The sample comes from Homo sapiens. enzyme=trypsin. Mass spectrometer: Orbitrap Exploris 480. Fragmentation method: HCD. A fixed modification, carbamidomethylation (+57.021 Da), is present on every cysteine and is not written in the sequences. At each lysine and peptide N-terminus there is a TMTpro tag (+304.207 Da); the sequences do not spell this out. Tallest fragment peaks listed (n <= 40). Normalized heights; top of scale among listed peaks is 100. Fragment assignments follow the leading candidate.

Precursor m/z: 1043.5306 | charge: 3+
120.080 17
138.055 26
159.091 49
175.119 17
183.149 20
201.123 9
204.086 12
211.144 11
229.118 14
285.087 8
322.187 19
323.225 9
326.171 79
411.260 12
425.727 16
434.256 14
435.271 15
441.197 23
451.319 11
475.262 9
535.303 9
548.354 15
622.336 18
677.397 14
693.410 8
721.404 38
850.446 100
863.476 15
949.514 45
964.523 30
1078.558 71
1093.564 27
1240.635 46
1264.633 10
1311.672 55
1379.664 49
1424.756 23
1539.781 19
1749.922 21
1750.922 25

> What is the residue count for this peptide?
Residue count: 23.

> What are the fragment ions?
175.12 [y1]; 322.19 [y2]; 435.27 [y3]; 548.35 [y4]; 677.40 [y5]; 863.48 [y6]; 964.52 [y7]; 1093.56 [y8]; 1240.64 [y9]; 1311.67 [y10]; 1424.76 [y11]; 1539.78 [y12]; 1749.92 [y14]; 434.26 [b1]; 535.30 [b2]; 622.34 [b3]; 721.40 [b4]; 850.45 [b5]; 949.51 [b6]; 1078.56 [b7]; 1264.63 [b8]; 1379.66 [b9]; 693.41 [a4]; 183.15 [internal PL-28]; 201.12 [internal VE-28]; 211.14 [internal PL]; 229.12 [internal VE]; 326.17 [internal DPL]; 441.20 [internal DPLD]; 120.08 [imm F]; 159.09 [imm W]; 1750.92 [y14 13C]

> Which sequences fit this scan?
ETSVEVEWDPLDIAFETWEIIFR
Assignment confidence: 0.99

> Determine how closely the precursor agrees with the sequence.
A theoretical m/z of 1043.5311 puts the error at -0.5 ppm.